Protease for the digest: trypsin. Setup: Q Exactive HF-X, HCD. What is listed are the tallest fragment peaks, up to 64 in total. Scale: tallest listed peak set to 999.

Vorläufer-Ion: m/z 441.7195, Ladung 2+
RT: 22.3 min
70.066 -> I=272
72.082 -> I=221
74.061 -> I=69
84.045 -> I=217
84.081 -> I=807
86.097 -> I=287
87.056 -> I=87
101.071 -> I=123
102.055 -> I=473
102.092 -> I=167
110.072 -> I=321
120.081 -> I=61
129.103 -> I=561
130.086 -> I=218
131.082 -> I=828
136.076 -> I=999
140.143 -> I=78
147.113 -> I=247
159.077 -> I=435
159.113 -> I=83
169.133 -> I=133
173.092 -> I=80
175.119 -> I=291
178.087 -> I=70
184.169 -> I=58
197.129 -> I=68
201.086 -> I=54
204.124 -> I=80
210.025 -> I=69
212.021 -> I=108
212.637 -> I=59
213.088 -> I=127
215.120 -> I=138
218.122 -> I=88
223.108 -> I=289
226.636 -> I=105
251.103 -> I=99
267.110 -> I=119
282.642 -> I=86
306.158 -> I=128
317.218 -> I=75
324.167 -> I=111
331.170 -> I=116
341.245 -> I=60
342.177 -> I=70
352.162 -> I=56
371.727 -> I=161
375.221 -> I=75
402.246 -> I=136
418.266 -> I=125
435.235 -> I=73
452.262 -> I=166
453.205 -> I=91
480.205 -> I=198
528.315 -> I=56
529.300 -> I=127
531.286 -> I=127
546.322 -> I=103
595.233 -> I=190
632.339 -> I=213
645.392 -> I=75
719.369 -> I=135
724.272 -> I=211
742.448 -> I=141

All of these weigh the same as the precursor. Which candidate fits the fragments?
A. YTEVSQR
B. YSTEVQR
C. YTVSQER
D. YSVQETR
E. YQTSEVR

Candidate B, YSTEVQR. Matching b and y ions: 2 for A, 6 for B, 2 for C, 4 for D and 3 for E.

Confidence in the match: high, 98%
Identified fragments: 72.082 is Imm-V | 74.061 is Imm-T | 84.045 is Imm-E-18 | 101.071 is Imm-Q | 102.055 is Imm-E | 136.076 is Imm-Y | 175.119 is y1 | 223.108 is a2 | 251.103 is b2 | 402.246 is y3 | 531.286 is y4 | 632.339 is y5 | 719.369 is y6
Looks chimeric with: KSVHEPVQTGLK, 3+, precursor 441.59. Ions: 147.113 is y1 | 317.218 is y3 | 418.266 is y4 | 452.262 is b4 | 546.322 is y5 | 645.392 is y6 | 742.448 is y7